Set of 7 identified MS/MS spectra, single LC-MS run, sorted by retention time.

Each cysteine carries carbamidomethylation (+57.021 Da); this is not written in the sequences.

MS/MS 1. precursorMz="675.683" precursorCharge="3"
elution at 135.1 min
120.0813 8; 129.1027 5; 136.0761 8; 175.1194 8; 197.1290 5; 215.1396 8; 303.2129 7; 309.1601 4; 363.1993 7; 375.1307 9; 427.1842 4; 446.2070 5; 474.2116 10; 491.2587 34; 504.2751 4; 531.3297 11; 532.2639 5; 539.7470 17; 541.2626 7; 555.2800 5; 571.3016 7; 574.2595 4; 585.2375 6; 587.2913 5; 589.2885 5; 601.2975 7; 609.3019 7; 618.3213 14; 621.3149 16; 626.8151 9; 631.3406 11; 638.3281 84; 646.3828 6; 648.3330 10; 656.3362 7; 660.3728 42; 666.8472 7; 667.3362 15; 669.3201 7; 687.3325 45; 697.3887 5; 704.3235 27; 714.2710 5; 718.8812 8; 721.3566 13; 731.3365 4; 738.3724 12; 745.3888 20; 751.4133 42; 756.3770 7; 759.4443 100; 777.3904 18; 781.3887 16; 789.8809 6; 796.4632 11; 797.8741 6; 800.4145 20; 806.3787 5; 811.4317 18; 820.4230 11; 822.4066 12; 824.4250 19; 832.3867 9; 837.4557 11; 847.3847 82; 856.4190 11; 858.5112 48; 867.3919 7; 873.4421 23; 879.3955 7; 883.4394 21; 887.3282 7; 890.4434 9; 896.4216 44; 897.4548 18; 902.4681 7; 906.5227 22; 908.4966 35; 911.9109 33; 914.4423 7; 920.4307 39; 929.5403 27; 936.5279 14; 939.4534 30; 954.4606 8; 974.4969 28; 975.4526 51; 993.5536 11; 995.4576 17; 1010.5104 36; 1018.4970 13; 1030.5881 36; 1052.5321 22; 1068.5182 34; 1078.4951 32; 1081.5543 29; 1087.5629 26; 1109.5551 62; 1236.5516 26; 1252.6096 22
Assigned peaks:
303.21	y(2)+
531.33	y(4)+
660.37	y(5)+
759.44	y(6)+
858.51	y(7)+
929.54	y(8)+
1030.59	y(9)+
718.88	y(12)++
589.29	b(5)+
704.32	b(6)+
867.39	b(7)+
995.46	b(8)+
129.10	y(1)-H2O+
571.30	b(5)-H2O+
1078.50	b(9)-H2O+
541.26	internal PNTLD
136.08	immonium Y
ID: YPNTLDYQTAVVELDRK
Confidence: 99%
Mods: none | Backbone bonds with an ion: 10 of 16
Apparently also in the isolation window: VCDVLKQEHPEWGDEQLFQTSR (4+, m/z 676.07): y(1)+ 175.12, y(3)+ 363.20, y(4)+ 491.26, b(5)+ 587.29, y(5)+ 638.33, y(6)+ 751.41, b(9)+ 1109.56

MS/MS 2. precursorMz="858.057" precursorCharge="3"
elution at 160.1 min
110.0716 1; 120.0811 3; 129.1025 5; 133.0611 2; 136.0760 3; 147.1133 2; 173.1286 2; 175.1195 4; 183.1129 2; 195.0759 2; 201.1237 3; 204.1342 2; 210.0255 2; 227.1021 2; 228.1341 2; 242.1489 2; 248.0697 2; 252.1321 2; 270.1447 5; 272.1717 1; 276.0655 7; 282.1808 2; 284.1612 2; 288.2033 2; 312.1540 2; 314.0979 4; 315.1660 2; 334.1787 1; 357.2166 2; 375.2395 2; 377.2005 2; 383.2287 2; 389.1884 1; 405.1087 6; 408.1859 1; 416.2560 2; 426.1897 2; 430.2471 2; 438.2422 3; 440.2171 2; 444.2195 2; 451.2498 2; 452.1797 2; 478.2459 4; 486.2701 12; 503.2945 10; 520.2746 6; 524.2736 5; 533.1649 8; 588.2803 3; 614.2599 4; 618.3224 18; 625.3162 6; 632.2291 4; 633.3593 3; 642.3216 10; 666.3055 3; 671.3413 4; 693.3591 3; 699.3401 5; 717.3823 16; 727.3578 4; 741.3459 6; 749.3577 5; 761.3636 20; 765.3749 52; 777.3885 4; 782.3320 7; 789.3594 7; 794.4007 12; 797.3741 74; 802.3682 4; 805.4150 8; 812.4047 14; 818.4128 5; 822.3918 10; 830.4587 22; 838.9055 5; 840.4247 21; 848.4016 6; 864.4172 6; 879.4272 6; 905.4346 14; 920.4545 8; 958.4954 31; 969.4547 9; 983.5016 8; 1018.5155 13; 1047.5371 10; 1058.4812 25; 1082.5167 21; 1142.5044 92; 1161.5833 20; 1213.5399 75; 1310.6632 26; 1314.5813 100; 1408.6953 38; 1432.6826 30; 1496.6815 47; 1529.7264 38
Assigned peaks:
147.11	y(1)+
204.13	y(2)+
782.33	y(7)+
1058.48	y(9)+
1496.68	y(13)+
797.37	y(14)++
920.45	y(16)++
276.07	b(2)+
405.11	b(3)+
533.16	b(4)+
632.23	b(5)+
1213.54	b(21)++
129.10	y(1)-H2O+
315.17	y(3)-H2O+
1432.68	y(13)-CH4SO+
765.37	y(14)-CH4SO++
248.07	a(2)+
252.13	internal PPG
110.07	immonium H
120.08	immonium F
136.08	immonium Y
ID: DCEQVTVFPPGHFYLSTM(ox)NEGK
Confidence: 99%
Mods: oxidation on M18 | Backbone bonds with an ion: 11 of 21

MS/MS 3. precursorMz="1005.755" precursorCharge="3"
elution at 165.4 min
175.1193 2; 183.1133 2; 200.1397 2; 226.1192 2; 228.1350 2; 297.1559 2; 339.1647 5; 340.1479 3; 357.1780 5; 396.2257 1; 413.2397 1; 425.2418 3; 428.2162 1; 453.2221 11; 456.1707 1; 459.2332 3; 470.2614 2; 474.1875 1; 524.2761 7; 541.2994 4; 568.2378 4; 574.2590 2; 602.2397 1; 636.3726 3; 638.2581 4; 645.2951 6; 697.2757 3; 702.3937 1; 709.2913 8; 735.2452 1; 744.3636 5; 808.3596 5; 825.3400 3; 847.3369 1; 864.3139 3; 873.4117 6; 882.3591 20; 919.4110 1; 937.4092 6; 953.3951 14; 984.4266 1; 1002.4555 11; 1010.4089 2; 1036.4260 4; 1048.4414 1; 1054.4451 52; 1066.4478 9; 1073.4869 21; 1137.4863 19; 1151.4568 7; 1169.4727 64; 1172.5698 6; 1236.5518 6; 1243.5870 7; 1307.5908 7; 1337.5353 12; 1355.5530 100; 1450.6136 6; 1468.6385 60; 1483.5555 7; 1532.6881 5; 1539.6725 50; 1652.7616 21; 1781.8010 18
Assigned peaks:
175.12	y(1)+
638.26	y(6)+
709.29	y(7)+
808.36	y(8)+
937.41	y(9)+
1066.45	y(10)+
1137.49	y(11)+
1236.55	y(12)+
1307.59	y(13)+
1532.69	y(15)+
474.19	b(5)+
602.24	b(6)+
847.34	b(9)+
1483.56	b(15)+
459.23	y(5)-CH4SO+
574.26	y(6)-CH4SO+
744.36	y(8)-CH4SO+
873.41	y(9)-CH4SO+
919.41	y(9)-H2O+
1002.46	y(10)-CH4SO+
1048.44	y(10)-H2O+
1073.49	y(11)-CH4SO+
1243.59	y(13)-CH4SO+
645.30	y(13)-H2O++
456.17	b(5)-H2O+
ID: GDTEAQSGTGDDSDFPQAVAEEVADM(ox)SGGR
Confidence: 90%
Mods: oxidation on M26 | Backbone bonds with an ion: 13 of 29

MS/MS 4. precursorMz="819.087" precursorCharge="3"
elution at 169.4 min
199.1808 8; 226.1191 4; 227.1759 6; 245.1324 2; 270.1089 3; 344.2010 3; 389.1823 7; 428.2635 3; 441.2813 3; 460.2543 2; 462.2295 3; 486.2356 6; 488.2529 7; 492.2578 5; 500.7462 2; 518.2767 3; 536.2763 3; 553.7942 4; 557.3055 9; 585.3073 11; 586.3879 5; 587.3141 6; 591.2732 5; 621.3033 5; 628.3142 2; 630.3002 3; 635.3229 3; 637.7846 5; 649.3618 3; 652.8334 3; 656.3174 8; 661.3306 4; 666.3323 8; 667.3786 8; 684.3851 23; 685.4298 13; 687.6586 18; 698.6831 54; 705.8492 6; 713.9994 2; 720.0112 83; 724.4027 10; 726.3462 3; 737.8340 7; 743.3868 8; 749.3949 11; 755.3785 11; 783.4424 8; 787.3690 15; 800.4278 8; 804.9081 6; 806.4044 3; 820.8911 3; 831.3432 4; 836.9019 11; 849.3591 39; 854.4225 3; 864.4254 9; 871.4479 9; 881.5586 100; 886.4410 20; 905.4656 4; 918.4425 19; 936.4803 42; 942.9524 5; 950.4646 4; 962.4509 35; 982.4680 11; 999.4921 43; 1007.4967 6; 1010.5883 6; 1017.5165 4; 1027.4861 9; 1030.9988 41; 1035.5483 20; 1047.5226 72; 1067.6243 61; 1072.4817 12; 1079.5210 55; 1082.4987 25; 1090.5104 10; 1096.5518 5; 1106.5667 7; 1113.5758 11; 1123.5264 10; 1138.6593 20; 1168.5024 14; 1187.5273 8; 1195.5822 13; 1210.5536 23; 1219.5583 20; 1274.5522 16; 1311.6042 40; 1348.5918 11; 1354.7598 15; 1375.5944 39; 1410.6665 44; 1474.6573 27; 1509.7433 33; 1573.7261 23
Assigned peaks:
492.26	y(4)+
621.30	y(5)+
749.39	y(6)+
864.43	y(7)+
1027.49	y(8)+
1187.53	y(9)+
1274.55	y(10)+
637.78	y(10)++
1375.59	y(11)+
1474.66	y(12)+
737.83	y(12)++
1573.73	y(13)+
787.37	y(13)++
836.90	y(14)++
918.44	y(15)++
982.47	y(16)++
1031.00	y(17)++
1079.52	y(18)++
720.01	y(18)+++
227.18	b(2)+
783.44	b(7)+
428.26	y(4)-CH4SO+
557.31	y(5)-CH4SO+
800.43	y(7)-CH4SO+
1123.53	y(9)-CH4SO+
1210.55	y(10)-CH4SO+
1311.60	y(11)-CH4SO+
1410.67	y(12)-CH4SO+
1509.74	y(13)-CH4SO+
804.91	y(14)-CH4SO++
886.44	y(15)-CH4SO++
950.46	y(16)-CH4SO++
1047.52	y(18)-CH4SO++
199.18	a(2)+
389.18	internal PQY
486.24	internal PPQY
488.25	internal PQYV
585.31	internal PPQYV
ID: LIAPPQYVVVTSCYDKELGM(ox)R
Confidence: 99%
Mods: oxidation on M20 | Backbone bonds with an ion: 16 of 20

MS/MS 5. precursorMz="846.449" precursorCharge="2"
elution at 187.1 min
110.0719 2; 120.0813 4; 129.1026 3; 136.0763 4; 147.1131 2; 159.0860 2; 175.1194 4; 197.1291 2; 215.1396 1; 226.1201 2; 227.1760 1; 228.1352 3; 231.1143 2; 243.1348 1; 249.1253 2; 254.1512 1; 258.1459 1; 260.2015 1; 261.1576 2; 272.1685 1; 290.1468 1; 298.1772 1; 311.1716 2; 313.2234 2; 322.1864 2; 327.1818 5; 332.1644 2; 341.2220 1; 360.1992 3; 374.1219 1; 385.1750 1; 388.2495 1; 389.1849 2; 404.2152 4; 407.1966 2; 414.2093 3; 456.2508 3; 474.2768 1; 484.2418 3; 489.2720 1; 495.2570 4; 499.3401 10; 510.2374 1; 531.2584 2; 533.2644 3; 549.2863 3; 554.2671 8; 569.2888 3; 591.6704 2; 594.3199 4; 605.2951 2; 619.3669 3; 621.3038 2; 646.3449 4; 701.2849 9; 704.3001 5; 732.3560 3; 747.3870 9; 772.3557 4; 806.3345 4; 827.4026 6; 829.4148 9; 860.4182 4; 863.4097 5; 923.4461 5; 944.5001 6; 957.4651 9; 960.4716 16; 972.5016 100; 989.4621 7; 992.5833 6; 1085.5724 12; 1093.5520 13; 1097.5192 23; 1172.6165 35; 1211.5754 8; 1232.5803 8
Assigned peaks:
147.11	y(1)+
404.22	y(4)+
533.26	y(5)+
646.34	y(6)+
747.39	y(7)+
972.50	y(9)+
1085.57	y(10)+
1172.62	y(11)+
407.20	b(4)+
129.10	y(1)-H2O+
258.15	y(2)-H2O+
389.18	b(4)-H2O+
197.13	internal TL-H2O
215.14	internal TL
226.12	internal PQ
231.11	internal TF-H2O
243.13	internal LE
249.13	internal TF
298.18	internal SLP
120.08	immonium F
ID: GTFTLSLPQTLEAGEK
Confidence: 99%
Mods: none | Backbone bonds with an ion: 9 of 15

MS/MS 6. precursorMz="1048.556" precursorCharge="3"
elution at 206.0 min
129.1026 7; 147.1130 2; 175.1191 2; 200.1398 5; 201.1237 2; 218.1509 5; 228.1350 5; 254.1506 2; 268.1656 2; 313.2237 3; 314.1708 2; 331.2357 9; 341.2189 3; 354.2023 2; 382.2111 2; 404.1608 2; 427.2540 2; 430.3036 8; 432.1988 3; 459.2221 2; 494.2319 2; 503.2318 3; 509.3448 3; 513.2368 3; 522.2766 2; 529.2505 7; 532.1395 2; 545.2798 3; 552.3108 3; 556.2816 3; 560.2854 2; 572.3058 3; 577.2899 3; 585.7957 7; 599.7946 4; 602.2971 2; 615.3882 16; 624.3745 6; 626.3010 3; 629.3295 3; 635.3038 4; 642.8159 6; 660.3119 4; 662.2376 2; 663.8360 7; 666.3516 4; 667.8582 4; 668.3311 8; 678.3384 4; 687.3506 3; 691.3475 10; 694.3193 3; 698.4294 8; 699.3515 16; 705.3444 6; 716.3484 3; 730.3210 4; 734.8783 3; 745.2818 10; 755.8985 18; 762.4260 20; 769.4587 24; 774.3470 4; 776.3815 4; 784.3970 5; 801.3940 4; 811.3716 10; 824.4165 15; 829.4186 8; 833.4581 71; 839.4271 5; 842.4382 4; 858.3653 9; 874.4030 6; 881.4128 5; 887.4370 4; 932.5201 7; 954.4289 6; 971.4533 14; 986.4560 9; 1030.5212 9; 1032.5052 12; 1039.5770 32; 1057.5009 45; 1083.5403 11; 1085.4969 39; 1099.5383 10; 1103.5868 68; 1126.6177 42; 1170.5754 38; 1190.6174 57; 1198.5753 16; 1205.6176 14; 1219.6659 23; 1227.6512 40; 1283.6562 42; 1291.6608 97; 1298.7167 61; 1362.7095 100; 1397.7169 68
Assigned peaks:
147.11	y(1)+
218.15	y(2)+
331.24	y(3)+
430.30	y(4)+
615.39	y(6)+
762.43	y(7)+
833.46	y(8)+
932.52	y(9)+
1103.59	y(11)+
1190.62	y(12)+
1291.66	y(13)+
1362.71	y(14)+
313.22	b(3)+
509.34	b(5)+
624.37	b(6)+
1057.50	b(10)+
529.25	b(10)++
1170.58	b(11)+
585.80	b(11)++
1283.66	b(12)+
1397.72	b(13)+
699.35	b(13)++
755.90	b(14)++
129.10	y(1)-H2O+
200.14	y(2)-H2O+
201.12	y(2)-NH3+
769.46	y(8)-CH4SO+
1126.62	y(12)-CH4SO+
1298.72	y(14)-CH4SO+
577.29	b(11)-NH3++
1219.67	b(12)-CH4SO+
228.14	internal LN
341.22	internal LLN
404.16	internal AM(ox)GQ
ID: LAKPVDGM(ox)NDLLNIATVATSGNVAM(ox)GQVIAK
Confidence: 99%
Mods: oxidation on M8 and oxidation on M25 | Backbone bonds with an ion: 20 of 30

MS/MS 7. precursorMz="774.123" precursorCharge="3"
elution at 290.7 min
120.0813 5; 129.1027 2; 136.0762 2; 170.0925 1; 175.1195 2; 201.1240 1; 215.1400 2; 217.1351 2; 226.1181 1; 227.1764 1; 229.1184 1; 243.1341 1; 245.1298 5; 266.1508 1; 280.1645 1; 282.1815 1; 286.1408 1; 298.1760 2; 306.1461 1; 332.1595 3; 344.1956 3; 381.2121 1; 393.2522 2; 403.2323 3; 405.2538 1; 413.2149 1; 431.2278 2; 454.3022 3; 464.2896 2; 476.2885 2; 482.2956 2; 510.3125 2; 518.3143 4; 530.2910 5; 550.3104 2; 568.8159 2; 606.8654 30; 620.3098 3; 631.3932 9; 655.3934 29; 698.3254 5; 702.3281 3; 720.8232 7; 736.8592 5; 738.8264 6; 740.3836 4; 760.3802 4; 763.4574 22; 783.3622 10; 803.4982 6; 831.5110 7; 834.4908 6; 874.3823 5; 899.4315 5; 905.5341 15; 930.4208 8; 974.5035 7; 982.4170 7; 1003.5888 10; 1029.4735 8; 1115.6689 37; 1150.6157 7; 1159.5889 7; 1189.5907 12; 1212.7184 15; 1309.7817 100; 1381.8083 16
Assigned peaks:
175.12	y(1)+
763.46	y(6)+
834.49	y(7)+
905.53	y(8)+
1115.67	y(10)+
1212.72	y(11)+
606.87	y(11)++
1309.78	y(12)+
655.39	y(12)++
431.23	b(4)+
530.29	b(5)+
266.15	b(3)-H2O+
413.21	b(4)-H2O+
403.23	a(4)+
201.12	internal LS
217.14	internal PF-CO
226.12	internal PQ
227.18	internal LL
245.13	internal PF
280.16	internal PLS-H2O
282.18	internal LAP
298.18	internal PLS
332.16	internal SPF
344.20	internal PFV
476.29	internal PPPLA
482.30	internal PLSLA
120.08	immonium F
ID: VSPFVPLSLAPPPLAAPQLLHR
Confidence: 90%
Mods: none | Backbone bonds with an ion: 9 of 21

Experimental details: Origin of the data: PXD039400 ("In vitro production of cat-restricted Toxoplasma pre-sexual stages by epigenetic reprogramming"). Species listed for the study: Homo sapiens and Toxoplasma gondii RH. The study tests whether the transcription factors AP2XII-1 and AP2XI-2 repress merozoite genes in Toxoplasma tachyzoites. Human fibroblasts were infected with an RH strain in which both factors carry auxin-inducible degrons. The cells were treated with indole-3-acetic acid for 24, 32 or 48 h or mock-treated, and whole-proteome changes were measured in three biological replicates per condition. Sample details: strain: RH AP2XII-1 mAID / AP2XI-2 mAID; material: infected human foreskin fibroblast cells; genotype: AP2XII-1 and AP2XI-2 conditional double knockdown (auxin-inducible degron); treatment: indole-3-acetic acid (AP2 depletion); time: 48 h; medium: DMEM with 10% fetal bovine serum. Protease: trypsin. Which instrument? Q Exactive HF.